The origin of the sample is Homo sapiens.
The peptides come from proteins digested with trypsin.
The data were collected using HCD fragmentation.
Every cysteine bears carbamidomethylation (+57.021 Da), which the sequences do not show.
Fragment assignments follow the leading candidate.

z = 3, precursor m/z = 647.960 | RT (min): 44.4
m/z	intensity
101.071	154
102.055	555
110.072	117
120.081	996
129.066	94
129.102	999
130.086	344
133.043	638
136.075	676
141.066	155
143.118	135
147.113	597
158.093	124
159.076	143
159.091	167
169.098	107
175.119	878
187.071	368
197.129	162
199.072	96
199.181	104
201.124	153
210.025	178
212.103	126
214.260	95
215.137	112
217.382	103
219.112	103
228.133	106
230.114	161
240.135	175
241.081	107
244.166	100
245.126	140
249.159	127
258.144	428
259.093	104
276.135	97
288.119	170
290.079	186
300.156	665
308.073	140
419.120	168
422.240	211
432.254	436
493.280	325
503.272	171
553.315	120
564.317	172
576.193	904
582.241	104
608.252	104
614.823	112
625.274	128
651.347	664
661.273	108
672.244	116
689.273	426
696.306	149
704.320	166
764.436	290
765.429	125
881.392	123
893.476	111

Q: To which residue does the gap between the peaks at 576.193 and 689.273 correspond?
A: Spacing 113.080 -> leucine or isoleucine (L/I), residue mass 113.084.

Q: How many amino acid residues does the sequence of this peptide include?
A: Residues: 17.

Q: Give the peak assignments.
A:
- 147.113: y1
- 422.240: y3
- 493.280: y4
- 564.317: y5
- 651.347: y6
- 764.436: y7
- 893.476: y8
- 308.073: b2
- 576.193: b5
- 689.273: b6
- 129.102: y1-H2O
- 130.086: y1-NH3
- 258.144: y2-NH3
- 625.274: b6-CH4SO
- 672.244: b6-NH3
- 212.103: int. SAA-H2O
- 230.114: int. SAA
- 101.071: imm. Q
- 102.055: imm. E
- 120.081: imm. F
- 133.043: imm. C(cam)

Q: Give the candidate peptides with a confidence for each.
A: M[+15.9949]CGPNLACEELSAAFQK
Probability correct: 90%

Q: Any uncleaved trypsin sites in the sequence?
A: The peptide contains none.

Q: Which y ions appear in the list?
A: y1, y3, y4, y5, y6, y7 and y8.